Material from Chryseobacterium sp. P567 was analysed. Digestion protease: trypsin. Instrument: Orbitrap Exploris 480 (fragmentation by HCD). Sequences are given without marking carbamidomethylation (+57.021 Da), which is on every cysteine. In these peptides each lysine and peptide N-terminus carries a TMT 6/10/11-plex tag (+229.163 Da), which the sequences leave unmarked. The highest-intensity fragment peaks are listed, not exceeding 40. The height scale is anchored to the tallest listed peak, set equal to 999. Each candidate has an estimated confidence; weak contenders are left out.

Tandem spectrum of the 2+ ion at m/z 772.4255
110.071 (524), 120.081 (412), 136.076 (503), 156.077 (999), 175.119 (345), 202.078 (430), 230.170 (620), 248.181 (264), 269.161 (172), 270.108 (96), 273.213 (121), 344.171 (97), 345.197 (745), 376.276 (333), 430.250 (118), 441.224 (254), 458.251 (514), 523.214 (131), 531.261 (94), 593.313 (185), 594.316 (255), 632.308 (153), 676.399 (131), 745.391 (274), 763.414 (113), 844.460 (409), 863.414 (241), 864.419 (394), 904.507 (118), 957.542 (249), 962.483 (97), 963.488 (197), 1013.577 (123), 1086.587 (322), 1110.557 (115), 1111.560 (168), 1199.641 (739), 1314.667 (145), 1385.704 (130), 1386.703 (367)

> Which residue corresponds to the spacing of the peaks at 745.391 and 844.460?
Taking the difference yields 99.069, in agreement with valine (V), residue mass 99.068.

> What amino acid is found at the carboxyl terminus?
That is arginine (R).

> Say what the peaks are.
- 175.119: y1 +R
- 458.251: y3 +PW
- 1013.577: y8
- 1199.641: y10 +GE
- 345.197: b1 +D
- 531.261: b3 +GE
- 632.308: b4 +T
- 745.391: b5 +I
- 844.460: b6 +V
- 957.542: b7 +I
- 1086.587: b8 +E
- 344.171: y2-NH3
- 441.224: y3-NH3
- 763.414: precursor-H2O++
- 230.170: cleaved tag

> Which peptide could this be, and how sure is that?
* DGETIVIEPWR, strong

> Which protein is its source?
Succinate dehydrogenase/fumarate reductase iron-sulfur subunit (EG352_12540, A0A2P1DW22, Chryseobacterium indologenes), residues 99 to 109 (shared; other genes: 4).

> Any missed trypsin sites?
Missed cleavages: none.

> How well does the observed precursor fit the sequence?
Compared with the calculated m/z (772.4195), the error amounts to +7.7 ppm.

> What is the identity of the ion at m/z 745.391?
The peak at m/z 745.391 belongs to b5, i.e. the first 5 residues (DGETI), charge 1+.